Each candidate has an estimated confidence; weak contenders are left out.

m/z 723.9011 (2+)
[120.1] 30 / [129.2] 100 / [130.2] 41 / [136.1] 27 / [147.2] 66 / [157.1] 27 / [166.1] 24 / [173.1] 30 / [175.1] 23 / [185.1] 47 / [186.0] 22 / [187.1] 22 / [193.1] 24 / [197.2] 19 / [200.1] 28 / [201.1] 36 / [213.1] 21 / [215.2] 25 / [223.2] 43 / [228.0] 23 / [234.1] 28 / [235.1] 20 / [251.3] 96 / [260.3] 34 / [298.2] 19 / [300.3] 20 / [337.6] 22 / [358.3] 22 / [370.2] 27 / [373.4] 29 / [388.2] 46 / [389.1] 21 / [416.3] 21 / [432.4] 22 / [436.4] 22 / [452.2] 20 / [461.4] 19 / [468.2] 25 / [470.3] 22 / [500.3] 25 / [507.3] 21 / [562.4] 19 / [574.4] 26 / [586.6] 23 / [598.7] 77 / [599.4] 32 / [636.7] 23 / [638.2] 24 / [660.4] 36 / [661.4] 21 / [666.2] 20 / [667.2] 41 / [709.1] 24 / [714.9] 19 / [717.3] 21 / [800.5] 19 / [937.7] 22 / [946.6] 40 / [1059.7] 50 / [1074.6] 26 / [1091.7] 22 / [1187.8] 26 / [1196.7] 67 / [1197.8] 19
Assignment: LHHIDETIDLLK
Confidence: secure
Molecular formula: C65H107N17O20 | Calculated mass: 1445.7878 Da | Mass error: -0.1 ppm | Explained intensity: 43% | Backbone bonds with an ion: 8 of 11 | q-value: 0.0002 | Protein: Large ribosomal subunit protein uL1 (rplA, P57149) | Protein positions: 20-31 | Order not fixed by the main ion series: E6-D9
Fragment assignments:
[120.1] 30 <unassigned> / [129.2] 100 <y1-H2O> / [130.2] 41 <unassigned> / [136.1] 27 <unassigned> / [147.2] 66 <y1> / [157.1] 27 <unassigned> / [166.1] 24 <unassigned> / [173.1] 30 <unassigned> / [175.1] 23 <unassigned> / [185.1] 47 <unassigned> / [186.0] 22 <unassigned> / [187.1] 22 <unassigned> / [193.1] 24 <unassigned> / [197.2] 19 <unassigned> / [200.1] 28 <unassigned> / [201.1] 36 <unassigned> / [213.1] 21 <unassigned> / [215.2] 25 <unassigned> / [223.2] 43 <a2> / [228.0] 23 <unassigned> / [234.1] 28 <unassigned> / [235.1] 20 <unassigned> / [251.3] 96 <b2> / [260.3] 34 <y2> / [298.2] 19 <unassigned> / [300.3] 20 <unassigned> / [337.6] 22 <unassigned> / [358.3] 22 <unassigned> / [370.2] 27 <b3-H2O> / [373.4] 29 <y3> / [388.2] 46 <b3> / [389.1] 21 <unassigned> / [416.3] 21 <y7++> / [432.4] 22 <unassigned> / [436.4] 22 <unassigned> / [452.2] 20 <unassigned> / [461.4] 19 <unassigned> / [468.2] 25 <unassigned> / [470.3] 22 <y4-H2O> / [500.3] 25 <unassigned> / [507.3] 21 <unassigned> / [562.4] 19 <unassigned> / [574.4] 26 <unassigned> / [586.6] 23 <unassigned> / [598.7] 77 <y10++> / [599.4] 32 <unassigned> / [636.7] 23 <unassigned> / [638.2] 24 <unassigned> / [660.4] 36 <unassigned> / [661.4] 21 <unassigned> / [666.2] 20 <unassigned> / [667.2] 41 <y11++> / [709.1] 24 <unassigned> / [714.9] 19 <precursor-H2O++> / [717.3] 21 <unassigned> / [800.5] 19 <unassigned> / [937.7] 22 <unassigned> / [946.6] 40 <y8> / [1059.7] 50 <y9> / [1074.6] 26 <b9> / [1091.7] 22 <unassigned> / [1187.8] 26 <b10> / [1196.7] 67 <y10> / [1197.8] 19 <y10 13C>

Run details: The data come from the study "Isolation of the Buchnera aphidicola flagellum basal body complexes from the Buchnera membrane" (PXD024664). The sample derives from Buchnera aphidicola str. APS (Acyrthosiphon pisum). Recorded for this sample: strain: APS (symbiont of Acyrthosiphon pisum); material: Buchnera cells isolated from pea aphids; host: Acyrthosiphon pisum line LSR1, 4th instar. Digestion protease: trypsin. Data acquired on Orbitrap Fusion. Fragment m/z values are accurate only to about 0.5.